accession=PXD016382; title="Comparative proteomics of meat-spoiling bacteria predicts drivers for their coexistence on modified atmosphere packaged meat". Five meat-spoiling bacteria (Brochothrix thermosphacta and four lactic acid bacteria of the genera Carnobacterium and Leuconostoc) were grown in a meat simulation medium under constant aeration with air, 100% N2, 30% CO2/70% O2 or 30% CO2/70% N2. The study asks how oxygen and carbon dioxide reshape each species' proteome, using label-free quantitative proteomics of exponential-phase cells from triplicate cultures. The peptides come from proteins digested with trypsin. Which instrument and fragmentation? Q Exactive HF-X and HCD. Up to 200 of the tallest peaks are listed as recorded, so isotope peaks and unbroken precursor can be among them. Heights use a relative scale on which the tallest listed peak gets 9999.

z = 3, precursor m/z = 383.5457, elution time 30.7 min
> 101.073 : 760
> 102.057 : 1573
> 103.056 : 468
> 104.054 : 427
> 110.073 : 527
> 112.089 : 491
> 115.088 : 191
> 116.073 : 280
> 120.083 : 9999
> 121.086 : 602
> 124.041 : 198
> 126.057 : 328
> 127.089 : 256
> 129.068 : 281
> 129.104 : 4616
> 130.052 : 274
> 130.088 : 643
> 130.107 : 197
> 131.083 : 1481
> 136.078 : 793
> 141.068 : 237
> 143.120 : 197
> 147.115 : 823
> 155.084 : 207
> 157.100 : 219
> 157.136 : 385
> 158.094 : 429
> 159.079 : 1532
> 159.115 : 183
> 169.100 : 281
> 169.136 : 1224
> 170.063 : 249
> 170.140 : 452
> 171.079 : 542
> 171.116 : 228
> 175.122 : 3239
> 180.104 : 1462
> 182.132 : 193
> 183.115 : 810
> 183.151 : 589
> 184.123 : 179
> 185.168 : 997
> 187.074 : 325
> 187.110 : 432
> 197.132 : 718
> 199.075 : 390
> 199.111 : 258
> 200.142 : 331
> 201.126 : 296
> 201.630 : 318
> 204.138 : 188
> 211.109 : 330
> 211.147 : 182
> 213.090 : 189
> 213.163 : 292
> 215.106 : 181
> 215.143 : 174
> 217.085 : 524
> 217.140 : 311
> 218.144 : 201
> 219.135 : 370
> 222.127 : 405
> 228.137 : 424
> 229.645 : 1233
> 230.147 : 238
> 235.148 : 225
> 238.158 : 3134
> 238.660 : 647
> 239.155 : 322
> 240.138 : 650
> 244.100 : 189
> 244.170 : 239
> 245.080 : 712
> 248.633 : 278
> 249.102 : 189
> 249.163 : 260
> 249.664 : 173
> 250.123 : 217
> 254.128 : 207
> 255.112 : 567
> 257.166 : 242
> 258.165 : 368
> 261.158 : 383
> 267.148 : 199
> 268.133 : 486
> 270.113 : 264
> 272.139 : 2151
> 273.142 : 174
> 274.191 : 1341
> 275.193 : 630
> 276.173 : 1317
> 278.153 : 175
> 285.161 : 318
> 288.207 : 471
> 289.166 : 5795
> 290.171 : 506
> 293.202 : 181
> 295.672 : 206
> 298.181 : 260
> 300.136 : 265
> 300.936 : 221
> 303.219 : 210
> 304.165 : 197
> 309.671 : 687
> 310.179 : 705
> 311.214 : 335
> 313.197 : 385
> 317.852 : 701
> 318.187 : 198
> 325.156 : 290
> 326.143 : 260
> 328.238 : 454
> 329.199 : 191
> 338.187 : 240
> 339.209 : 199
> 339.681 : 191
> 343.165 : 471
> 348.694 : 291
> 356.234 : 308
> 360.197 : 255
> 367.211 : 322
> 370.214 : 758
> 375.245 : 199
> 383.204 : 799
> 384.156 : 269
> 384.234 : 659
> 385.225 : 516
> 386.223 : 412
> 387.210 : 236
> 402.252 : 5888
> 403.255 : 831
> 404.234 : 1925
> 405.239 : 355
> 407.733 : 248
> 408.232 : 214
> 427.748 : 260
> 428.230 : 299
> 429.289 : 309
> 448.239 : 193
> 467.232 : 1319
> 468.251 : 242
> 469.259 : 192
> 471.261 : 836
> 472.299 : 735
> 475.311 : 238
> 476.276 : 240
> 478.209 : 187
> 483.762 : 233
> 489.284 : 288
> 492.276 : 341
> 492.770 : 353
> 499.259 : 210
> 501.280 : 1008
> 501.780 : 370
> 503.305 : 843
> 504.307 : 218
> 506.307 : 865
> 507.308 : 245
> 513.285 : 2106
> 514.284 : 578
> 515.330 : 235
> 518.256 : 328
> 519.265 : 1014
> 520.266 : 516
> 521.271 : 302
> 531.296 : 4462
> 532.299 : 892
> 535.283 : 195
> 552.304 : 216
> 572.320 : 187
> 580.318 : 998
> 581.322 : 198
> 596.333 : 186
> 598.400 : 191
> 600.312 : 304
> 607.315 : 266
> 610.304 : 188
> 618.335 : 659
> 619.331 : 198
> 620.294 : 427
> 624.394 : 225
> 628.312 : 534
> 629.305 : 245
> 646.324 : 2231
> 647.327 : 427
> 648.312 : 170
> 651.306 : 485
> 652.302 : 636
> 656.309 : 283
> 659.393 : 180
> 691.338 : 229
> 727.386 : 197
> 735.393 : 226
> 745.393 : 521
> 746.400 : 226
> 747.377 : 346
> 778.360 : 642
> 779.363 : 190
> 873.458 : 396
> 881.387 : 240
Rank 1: FKQVDELNR, 0.99
Chemical formula: C50H81N15O16
Calculated monoisotopic mass: 1147.5986 Da
Share of listed intensity explained: 48%
Bonds covered: 8 of 8
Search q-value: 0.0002
Species: Brochothrix thermosphacta
Measured neutral mass: 1147.615 Da
Labelled peaks:
101.073: immonium Q
102.057: immonium E
112.089: immonium R-17
120.083: immonium F
121.086: immonium F 13C
158.094: y1-17
175.122: y1
187.110: internal-VD-28
200.142: internal-QV-28
201.630: y3^2
215.106: internal-VD
217.085: internal-DE-28
228.137: internal-QV
245.080: internal-DE
257.166: internal-KQ
258.165: b2-18
272.139: y2-17
273.142: y2-17 13C
276.173: b2
289.166: y2
290.171: y2 13C
309.671: b5^2
343.165: internal-QVD
356.234: internal-KQV
385.225: y3-17
386.223: b3-18
387.210: b3-17
402.252: y3
403.255: y3 13C
404.234: b3
405.239: b3 13C
428.230: y7-18^2
471.261: internal-KQVD
475.311: a4
492.276: y8-18^2
492.770: y8-17^2
501.280: y8^2
501.780: y8^2 13C
503.305: b4
504.307: b4 13C
513.285: y4-18
514.284: y4-18 13C
531.296: y4
532.299: y4 13C
618.335: b5
628.312: y5-18
646.324: y5
647.327: y5 13C
727.386: y6-18
745.393: y6
746.400: y6 13C
747.377: b6
873.458: y7